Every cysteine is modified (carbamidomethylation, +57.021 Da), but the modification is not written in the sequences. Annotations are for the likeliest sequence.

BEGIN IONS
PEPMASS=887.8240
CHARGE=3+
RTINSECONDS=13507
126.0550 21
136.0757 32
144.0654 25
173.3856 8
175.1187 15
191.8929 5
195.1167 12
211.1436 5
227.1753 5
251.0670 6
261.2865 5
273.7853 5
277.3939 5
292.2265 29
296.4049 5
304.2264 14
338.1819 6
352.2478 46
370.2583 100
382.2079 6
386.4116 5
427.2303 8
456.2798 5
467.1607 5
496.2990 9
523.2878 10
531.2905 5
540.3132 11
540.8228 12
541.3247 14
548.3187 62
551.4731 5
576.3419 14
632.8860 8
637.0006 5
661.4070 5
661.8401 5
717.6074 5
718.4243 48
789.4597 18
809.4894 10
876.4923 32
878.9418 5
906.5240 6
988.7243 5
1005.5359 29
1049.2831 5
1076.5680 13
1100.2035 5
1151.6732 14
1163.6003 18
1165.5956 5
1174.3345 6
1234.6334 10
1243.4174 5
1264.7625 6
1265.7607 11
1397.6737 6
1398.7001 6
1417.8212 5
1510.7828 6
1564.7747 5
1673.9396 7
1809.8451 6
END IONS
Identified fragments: 175.1187 = y1 +R, 338.1819 = y2 +Y, 548.3187 = y4 +PL, 661.4070 = y5 +L, 718.4243 = y6 +G, 789.4597 = y7 +A, 876.4923 = y8 +S, 1005.5359 = y9 +E, 1076.5680 = y10 +A, 1163.6003 = y11 +S, 1234.6334 = y12 +A, 1510.7828 = y14 +LY, 427.2303 = b5, 540.3132 = b6 +I, 809.4894 = b9 +LGV, 1151.6732 = b13, 1264.7625 = b14 +L, 531.2905 = y4-NH3, 523.2878 = b6-NH3, 211.1436 = internal LP, 227.1753 = internal IL, 136.0757 = immonium Y
Candidate sequences: {"LGANAILGVSLAALYASAESAGLPLYR": "99%"}
PTMs: none
Chemical formula: C121H197N31O36
Monoisotopic mass: 2660.4538 Da
Bonds covered: 16 of 26
Observed mass: 2660.450 Da

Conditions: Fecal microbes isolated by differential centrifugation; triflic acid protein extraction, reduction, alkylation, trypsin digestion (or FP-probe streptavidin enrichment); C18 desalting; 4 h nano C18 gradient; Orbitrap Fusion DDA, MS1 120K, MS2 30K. Sample conditions: organism: human gut microbiota; material: fecal microbes (stool). The enzyme used for digestion was trypsin. Run on Orbitrap Fusion, fragmented with HCD.